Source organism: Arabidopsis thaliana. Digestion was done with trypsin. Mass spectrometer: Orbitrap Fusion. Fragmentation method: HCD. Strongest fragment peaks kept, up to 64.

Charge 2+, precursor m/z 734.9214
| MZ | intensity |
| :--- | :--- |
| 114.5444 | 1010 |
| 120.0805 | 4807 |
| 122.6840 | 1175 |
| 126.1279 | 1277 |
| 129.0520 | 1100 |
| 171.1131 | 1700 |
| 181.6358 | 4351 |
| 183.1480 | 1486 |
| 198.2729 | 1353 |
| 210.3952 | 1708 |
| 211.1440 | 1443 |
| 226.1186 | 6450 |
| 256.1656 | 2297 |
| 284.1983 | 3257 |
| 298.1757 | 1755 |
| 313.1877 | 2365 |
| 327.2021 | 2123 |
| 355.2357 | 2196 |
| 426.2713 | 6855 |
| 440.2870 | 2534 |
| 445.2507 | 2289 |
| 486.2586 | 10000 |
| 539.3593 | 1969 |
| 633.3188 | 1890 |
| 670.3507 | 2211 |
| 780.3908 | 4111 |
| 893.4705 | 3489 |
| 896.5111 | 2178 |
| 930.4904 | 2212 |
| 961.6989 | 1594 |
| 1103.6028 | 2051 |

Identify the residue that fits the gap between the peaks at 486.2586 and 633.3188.
Observed 147.0602, residue mass 147.0684, matched to phenylalanine (F).

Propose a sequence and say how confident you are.
AVLAALPSIFPQIE (99%)

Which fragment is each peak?
immonium F: 120.0805
b(2): 171.1131
int. LP-CO: 183.1480
int. LP: 211.1440
int. PQ: 226.1186
int. LAA: 256.1656
b(3): 284.1983
int. LPS: 298.1757
b(4): 355.2357
b(5): 426.2713
y(4): 486.2586
b(6): 539.3593
y(5): 633.3188
y(8): 930.4904

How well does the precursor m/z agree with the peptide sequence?
Since the calculated m/z is 734.9241, the error works out to -3.7 ppm.

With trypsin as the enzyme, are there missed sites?
Count: 0.

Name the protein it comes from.
Lipoxygenase 2, chloroplastic (LOX2, P38418), residues 315 to 328; number of other genes with the same peptide: 4.

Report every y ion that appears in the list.
y4, y5 and y8.